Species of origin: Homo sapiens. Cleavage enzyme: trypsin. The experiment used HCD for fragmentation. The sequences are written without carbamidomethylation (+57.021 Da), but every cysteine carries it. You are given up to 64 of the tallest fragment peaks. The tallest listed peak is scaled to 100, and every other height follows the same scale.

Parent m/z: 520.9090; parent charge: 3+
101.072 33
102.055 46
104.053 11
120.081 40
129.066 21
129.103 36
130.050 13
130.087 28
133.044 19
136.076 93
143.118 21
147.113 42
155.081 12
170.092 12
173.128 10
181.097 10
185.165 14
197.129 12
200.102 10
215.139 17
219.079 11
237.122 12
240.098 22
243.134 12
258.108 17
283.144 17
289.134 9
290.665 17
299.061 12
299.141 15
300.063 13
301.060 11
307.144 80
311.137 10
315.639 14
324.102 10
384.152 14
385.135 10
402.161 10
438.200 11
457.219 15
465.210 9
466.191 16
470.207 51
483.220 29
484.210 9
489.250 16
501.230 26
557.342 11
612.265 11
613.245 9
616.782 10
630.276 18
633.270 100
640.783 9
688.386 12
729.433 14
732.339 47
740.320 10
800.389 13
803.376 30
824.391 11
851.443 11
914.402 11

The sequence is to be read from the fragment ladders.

At charge 3+, a precursor m/z of 520.9090 gives a neutral mass of 1559.705 Da.

y ladder from the C-terminus, baseline water + proton = 19.018:
y1 147.113: +128.095 = K
y2 307.144: +160.031 = C(+57.02)
y3 470.207: +163.063 = Y
y4 633.270: +163.063 = Y
y5 732.339: +99.069 = V
y6 803.376: +71.037 = A
Intact peptide (MH+) less the final y ion: 757.34 = a gap, not read here

b ions read from the N-terminal end; the starting point is a proton (1.007):
b2 200.102: +199.095 = maybe A + Q; order not shown
b4 402.161: +202.059 = maybe A + M, or D + S; order not shown
b5 501.230: +99.069 = V
b6 630.276: +129.046 = E

From b 630.276, y 803.376 and the neutral mass: 128.07 = Q

Together the steps give [199.095][202.059]VEQAVYYCK, with each open stretch written as its mass.

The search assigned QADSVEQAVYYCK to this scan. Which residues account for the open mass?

QA accounts for the 199.095 gap (calc. 199.096).
DS accounts for the 202.059 gap (calc. 202.059).
Whole peptide: calculated 1559.693 Da, measured 1559.705.

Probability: 0.90
Fragment assignments:
147.113	y1
307.144	y2
470.207	y3
633.270	y4
732.339	y5
803.376	y6
200.102	b2
402.161	b4
501.230	b5
630.276	b6
129.103	y1-H2O
130.087	y1-NH3
289.134	y2-H2O
914.402	y7-NH3
384.152	b4-H2O
385.135	b4-NH3
483.220	b5-H2O
612.265	b6-H2O
613.245	b6-NH3
740.320	b7-H2O
101.072	a1
240.098	int EQ-H2O
258.108	int EQ
324.102	int YC
102.055	imm(E)
133.044	imm(C(cam))
136.076	imm(Y)